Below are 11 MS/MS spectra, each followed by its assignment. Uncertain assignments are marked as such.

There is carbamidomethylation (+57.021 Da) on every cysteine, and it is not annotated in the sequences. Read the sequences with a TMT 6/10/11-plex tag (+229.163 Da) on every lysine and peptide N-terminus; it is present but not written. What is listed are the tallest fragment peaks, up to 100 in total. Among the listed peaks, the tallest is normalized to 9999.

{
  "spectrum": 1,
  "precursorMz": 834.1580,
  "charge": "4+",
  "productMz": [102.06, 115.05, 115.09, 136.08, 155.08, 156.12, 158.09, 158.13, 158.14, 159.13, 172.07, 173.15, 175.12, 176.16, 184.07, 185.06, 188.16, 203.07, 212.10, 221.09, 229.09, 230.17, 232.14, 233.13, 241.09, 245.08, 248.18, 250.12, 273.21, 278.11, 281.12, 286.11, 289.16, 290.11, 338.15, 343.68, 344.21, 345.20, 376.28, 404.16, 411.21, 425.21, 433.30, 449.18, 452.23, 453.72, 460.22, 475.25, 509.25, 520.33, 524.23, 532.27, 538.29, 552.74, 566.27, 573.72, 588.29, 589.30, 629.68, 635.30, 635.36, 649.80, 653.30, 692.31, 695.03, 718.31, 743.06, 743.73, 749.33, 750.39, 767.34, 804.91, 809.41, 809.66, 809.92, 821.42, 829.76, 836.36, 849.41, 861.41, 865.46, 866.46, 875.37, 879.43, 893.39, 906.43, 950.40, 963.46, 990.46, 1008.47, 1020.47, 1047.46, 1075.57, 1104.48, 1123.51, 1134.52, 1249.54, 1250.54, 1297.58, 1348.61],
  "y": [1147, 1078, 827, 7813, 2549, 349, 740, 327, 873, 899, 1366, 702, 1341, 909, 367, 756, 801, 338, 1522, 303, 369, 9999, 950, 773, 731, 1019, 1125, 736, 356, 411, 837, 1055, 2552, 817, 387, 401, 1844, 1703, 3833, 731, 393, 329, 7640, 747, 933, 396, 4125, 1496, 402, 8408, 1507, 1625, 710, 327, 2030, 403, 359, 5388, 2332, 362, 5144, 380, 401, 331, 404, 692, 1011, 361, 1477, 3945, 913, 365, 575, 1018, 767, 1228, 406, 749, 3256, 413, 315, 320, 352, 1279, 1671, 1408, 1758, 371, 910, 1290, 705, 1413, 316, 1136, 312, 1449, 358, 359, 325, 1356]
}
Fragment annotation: 376.28 [y1], 433.30 [y2], 520.33 [y3], 635.36 [y4], 750.39 [y5], 879.43 [y6], 1008.47 [y7], 1123.51 [y8], 345.20 [b1], 460.22 [b2], 718.31 [b4], 1075.57 [b5], 538.29 [b5^2], 629.68 [b10^3], 861.41 [y6-H2O], 990.46 [y7-H2O], 1249.54 [y10-H3PO4], 1348.61 [y11-H3PO4], 809.41 [precursor-H3PO4^4], 102.06 [imm E], 230.17 [intact tag], 809.66 [precursor-H3PO4^4 M+1], 809.92 [precursor-H3PO4^4 M+2], 1250.54 [y10-H3PO4 M+1]
Match: DDEEKPKIEDVGS[+79.9663]DEEDDSGK picked at isotope +1 - secure

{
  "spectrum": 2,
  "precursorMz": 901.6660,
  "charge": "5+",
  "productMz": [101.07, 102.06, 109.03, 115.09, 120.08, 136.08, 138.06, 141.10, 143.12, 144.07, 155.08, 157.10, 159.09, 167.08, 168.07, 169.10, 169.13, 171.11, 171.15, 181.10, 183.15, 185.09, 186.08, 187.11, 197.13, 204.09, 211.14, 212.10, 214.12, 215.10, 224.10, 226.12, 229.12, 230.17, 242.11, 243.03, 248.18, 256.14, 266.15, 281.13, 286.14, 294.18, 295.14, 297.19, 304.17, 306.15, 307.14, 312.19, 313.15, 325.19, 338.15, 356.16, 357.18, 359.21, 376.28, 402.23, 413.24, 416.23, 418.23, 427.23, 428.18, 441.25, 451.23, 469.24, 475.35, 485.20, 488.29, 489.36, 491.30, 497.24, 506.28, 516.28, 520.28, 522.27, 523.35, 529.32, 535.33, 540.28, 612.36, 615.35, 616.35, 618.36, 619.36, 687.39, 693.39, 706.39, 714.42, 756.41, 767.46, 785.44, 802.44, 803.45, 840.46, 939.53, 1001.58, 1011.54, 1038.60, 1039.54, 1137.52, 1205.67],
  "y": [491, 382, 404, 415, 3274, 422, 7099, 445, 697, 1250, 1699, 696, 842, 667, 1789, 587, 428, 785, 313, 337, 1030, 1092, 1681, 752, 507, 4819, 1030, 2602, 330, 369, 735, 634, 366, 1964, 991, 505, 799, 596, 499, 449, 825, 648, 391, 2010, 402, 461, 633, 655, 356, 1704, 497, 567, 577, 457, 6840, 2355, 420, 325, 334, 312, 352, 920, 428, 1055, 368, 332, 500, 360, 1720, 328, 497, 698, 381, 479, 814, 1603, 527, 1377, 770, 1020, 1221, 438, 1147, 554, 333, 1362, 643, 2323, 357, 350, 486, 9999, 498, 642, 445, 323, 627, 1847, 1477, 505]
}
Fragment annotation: no ion series assigned
Match: not identified

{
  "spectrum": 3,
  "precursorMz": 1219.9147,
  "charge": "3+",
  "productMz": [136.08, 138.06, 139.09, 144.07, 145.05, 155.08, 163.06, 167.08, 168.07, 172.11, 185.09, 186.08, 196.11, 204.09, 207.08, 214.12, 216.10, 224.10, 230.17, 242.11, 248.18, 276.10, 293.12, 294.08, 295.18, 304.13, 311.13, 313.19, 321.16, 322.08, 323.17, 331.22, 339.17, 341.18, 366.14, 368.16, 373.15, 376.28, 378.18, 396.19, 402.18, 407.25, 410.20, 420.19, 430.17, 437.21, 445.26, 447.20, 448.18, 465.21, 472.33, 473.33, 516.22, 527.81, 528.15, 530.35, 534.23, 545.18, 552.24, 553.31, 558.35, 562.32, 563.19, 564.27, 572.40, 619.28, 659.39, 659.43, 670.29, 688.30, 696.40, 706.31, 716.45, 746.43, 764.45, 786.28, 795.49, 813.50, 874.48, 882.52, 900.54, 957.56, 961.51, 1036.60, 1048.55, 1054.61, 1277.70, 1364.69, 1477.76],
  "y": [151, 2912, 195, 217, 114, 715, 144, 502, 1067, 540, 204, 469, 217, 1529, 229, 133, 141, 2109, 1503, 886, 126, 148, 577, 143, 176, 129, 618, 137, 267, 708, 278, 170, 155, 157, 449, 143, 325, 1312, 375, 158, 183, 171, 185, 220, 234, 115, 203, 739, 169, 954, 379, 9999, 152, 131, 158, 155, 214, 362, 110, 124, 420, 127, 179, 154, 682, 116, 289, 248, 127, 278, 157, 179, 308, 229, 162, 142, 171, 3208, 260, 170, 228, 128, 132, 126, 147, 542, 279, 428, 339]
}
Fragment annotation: no ion series assigned
Match: no reliable match

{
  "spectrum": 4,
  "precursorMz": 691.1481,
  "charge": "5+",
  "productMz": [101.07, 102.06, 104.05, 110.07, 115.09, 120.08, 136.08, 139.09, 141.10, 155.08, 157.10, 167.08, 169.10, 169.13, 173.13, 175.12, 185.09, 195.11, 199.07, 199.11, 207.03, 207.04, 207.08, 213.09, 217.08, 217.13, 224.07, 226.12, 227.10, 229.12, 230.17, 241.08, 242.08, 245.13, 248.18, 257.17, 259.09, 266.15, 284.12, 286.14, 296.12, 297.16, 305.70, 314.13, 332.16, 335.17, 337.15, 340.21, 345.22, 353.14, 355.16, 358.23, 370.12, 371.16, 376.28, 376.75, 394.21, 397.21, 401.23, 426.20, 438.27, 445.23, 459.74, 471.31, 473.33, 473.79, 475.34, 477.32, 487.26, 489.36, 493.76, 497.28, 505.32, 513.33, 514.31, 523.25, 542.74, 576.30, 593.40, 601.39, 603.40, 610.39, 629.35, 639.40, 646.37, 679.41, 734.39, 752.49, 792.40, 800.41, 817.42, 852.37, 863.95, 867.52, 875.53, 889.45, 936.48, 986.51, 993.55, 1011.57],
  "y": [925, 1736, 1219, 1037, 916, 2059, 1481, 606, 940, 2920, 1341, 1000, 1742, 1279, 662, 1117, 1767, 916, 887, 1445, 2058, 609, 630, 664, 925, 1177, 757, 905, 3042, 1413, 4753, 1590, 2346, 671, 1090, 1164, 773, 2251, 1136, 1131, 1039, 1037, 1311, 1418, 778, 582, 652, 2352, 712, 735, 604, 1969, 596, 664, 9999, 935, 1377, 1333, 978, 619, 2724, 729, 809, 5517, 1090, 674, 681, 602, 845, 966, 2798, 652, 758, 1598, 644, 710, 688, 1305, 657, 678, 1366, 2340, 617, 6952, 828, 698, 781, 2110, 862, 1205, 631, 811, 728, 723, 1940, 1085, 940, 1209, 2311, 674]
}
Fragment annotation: no ion series assigned
Match: no peptide assigned

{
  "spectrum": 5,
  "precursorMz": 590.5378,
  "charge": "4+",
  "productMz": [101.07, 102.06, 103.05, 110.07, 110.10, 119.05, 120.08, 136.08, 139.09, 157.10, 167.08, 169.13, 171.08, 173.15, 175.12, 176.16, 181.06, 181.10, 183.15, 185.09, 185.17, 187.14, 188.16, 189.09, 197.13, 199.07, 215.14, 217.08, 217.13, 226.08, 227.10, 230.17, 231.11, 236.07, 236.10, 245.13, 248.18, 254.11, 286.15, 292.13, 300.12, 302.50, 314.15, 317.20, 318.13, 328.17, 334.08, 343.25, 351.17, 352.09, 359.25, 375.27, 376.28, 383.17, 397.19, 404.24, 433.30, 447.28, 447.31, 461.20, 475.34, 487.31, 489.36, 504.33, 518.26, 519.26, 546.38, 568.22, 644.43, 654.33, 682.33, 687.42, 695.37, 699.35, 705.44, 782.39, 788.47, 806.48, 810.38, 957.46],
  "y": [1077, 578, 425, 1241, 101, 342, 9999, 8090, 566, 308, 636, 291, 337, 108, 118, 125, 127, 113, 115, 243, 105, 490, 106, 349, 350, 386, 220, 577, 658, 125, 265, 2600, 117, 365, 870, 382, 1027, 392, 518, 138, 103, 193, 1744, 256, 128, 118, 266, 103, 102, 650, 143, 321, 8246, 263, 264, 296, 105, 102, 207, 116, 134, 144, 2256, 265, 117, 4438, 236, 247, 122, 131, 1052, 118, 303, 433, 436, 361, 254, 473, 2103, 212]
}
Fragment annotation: no ion series assigned
Match: unassigned

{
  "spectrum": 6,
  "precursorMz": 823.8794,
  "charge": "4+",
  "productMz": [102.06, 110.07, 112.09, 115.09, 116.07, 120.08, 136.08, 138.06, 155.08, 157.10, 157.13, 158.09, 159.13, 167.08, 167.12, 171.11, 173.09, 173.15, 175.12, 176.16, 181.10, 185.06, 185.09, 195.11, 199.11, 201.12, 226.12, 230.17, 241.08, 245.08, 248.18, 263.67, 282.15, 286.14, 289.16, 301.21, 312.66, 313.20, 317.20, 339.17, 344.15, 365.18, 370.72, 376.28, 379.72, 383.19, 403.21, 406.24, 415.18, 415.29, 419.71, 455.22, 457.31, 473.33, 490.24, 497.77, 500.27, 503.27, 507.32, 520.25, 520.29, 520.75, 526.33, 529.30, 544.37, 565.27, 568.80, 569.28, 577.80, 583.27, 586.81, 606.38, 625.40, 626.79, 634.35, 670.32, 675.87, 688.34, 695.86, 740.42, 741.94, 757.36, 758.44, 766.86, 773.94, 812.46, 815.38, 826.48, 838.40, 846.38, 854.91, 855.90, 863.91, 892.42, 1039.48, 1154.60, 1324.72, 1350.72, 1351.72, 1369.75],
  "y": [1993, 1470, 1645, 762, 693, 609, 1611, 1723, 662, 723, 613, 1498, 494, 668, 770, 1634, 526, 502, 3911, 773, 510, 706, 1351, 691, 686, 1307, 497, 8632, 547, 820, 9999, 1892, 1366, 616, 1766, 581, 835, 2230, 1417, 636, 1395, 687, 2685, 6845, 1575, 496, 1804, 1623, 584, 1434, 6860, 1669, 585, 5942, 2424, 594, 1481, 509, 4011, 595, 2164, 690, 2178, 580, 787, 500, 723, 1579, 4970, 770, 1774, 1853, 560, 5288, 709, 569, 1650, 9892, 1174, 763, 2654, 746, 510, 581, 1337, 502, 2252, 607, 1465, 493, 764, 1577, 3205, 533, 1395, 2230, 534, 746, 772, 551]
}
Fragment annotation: no ion series assigned
Match: unidentified

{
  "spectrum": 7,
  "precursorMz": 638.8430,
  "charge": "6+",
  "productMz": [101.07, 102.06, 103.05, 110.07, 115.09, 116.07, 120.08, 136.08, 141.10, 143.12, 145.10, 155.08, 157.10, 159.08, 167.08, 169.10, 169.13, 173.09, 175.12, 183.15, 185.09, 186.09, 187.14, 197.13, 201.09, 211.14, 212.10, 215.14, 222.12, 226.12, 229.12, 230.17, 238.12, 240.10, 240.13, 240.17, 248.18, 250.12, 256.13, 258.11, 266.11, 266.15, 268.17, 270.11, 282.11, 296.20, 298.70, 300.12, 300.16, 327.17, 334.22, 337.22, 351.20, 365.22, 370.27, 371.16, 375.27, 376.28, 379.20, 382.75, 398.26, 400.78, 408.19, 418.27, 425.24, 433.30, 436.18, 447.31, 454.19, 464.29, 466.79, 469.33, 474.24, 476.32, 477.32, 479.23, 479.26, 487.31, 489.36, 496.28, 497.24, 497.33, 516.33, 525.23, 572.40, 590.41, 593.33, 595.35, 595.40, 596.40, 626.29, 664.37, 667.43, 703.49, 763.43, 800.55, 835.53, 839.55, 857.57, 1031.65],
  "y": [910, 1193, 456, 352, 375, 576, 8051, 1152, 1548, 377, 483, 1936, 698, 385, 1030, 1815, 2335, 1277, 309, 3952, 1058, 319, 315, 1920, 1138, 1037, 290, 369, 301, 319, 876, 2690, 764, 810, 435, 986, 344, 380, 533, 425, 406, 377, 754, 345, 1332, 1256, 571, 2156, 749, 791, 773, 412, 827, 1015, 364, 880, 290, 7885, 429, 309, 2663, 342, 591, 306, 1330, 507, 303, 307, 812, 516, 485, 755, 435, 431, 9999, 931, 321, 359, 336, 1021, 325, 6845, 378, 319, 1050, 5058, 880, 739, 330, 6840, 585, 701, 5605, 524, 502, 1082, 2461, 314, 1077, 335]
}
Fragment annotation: no ion series assigned
Match: none found

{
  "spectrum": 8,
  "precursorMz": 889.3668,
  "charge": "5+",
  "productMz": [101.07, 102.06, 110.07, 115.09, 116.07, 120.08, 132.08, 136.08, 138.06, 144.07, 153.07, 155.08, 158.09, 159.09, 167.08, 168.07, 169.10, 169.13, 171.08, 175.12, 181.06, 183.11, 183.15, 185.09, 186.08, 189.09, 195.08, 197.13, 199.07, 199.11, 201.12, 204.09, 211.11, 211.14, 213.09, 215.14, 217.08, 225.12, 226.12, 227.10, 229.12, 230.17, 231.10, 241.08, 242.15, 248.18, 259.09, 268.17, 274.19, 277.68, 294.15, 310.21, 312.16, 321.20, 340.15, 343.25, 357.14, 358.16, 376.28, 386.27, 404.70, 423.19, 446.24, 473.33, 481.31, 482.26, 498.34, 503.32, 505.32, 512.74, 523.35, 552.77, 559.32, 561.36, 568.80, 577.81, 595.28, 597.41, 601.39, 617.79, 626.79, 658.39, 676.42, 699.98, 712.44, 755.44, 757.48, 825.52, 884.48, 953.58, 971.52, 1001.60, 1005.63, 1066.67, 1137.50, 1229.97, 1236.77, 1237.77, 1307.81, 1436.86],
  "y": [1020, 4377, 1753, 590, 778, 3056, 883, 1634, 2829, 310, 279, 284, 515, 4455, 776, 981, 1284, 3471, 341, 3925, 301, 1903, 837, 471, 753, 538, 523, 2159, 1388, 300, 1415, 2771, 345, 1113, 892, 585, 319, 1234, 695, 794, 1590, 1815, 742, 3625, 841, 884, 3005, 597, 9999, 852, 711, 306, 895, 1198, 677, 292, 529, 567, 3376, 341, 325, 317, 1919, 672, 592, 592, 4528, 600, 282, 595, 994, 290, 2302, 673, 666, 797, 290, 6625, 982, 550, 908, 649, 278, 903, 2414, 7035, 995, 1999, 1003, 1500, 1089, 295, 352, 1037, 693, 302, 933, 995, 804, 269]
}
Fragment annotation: no ion series assigned
Match: unidentified

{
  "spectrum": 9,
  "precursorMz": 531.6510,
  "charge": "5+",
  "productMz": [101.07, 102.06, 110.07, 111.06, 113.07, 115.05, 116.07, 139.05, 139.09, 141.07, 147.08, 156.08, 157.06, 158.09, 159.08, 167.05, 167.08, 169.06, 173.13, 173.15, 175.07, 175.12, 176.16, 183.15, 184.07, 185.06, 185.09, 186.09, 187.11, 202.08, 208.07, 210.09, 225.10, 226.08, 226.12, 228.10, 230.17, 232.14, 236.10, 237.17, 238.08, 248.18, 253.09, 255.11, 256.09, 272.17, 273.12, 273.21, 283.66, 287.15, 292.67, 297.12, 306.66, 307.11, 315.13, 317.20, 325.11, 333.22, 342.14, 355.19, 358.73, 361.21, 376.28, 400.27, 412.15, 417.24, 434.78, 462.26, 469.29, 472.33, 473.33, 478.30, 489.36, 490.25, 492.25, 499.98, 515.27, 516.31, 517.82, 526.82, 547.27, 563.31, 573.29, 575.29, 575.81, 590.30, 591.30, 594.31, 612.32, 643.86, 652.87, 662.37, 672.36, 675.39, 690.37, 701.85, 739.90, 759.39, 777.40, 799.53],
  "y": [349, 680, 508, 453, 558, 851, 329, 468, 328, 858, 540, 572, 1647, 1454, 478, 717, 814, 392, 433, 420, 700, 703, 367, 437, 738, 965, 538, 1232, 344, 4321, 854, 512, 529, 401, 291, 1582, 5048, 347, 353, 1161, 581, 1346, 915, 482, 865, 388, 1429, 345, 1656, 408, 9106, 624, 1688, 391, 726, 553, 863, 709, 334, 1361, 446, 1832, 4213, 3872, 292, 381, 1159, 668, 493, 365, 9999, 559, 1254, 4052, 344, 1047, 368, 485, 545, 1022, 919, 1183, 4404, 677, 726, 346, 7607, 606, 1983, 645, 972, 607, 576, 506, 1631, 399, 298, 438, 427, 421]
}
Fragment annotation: 376.28 [y1], 489.36 [y2], 799.53 [y5], 400.27 [y5^2], 575.81 [y8^2], 361.21 [b1], 490.25 [b2], 591.30 [b3], 690.37 [b4], 777.40 [b5], 434.78 [y6-H3PO4^2], 478.30 [y7-H3PO4^2], 526.82 [y8-H3PO4^2], 573.29 [b3-H2O], 672.36 [b4-H2O], 759.39 [b5-H2O], 333.22 [a1], 462.26 [a2], 563.31 [a3], 662.37 [a4], 255.11 [internal-SNA-H2O], 273.12 [internal-SNA], 102.06 [imm E], 230.17 [intact tag]
Match: METVSNAS[+79.9663]SSSNPSS[+79.9663]PGRIK - outside chance; METVSNASS[+79.9663]SSNPSS[+79.9663]PGRIK - outside chance; METVSNASSS[+79.9663]SNPSS[+79.9663]PGRIK - outside chance; METVSNASSSS[+79.9663]NPSS[+79.9663]PGRIK - outside chance

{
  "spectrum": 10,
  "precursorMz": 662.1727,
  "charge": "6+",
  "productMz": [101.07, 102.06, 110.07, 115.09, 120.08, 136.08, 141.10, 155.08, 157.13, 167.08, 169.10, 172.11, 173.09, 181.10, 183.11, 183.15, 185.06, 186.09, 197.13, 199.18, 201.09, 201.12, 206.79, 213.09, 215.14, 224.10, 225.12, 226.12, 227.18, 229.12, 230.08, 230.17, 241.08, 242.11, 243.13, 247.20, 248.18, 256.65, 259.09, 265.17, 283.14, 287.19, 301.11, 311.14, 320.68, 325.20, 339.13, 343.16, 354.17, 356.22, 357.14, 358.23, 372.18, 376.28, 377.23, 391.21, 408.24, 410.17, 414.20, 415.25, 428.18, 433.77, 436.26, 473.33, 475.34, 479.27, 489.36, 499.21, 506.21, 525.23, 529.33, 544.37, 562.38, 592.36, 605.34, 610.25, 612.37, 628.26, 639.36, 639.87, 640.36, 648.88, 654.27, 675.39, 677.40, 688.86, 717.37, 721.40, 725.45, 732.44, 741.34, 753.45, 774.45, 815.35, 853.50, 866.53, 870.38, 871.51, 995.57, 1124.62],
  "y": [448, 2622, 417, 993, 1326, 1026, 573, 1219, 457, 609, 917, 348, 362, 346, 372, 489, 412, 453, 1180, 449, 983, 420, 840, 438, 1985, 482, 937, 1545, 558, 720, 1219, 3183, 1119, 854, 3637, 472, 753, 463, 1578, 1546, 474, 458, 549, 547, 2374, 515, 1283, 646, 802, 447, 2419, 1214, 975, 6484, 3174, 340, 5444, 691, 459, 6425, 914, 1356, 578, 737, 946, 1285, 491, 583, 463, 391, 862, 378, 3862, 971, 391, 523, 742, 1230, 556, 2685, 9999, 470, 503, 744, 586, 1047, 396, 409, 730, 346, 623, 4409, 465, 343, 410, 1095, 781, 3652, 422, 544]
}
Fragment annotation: no ion series assigned
Match: no peptide assigned

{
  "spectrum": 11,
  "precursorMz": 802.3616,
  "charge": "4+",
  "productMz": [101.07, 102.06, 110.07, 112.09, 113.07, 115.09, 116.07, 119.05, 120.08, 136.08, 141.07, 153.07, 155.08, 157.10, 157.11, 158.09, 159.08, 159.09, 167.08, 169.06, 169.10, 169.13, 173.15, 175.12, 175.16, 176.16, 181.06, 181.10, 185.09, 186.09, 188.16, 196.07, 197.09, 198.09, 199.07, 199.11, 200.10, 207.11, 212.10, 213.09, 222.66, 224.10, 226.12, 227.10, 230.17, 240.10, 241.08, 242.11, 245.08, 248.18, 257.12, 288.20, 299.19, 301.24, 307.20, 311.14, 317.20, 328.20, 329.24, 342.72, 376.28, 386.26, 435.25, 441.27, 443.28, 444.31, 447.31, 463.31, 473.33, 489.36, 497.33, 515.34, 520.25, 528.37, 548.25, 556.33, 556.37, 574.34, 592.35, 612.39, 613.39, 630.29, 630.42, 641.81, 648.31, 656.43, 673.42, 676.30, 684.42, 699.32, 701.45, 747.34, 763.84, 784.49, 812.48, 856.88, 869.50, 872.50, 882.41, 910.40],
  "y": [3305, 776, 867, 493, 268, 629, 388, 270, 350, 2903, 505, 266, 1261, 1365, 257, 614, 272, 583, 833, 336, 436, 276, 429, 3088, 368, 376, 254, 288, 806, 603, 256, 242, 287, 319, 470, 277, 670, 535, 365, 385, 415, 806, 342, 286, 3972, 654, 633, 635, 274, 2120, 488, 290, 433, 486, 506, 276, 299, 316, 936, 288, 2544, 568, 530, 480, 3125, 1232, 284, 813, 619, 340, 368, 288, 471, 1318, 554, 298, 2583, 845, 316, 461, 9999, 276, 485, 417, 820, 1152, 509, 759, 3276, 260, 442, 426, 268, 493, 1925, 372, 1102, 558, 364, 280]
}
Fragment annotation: no ion series assigned
Match: unassigned

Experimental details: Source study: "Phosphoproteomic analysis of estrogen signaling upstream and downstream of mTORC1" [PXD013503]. Biological source: Homo sapiens. Spectrometer: Q Exactive.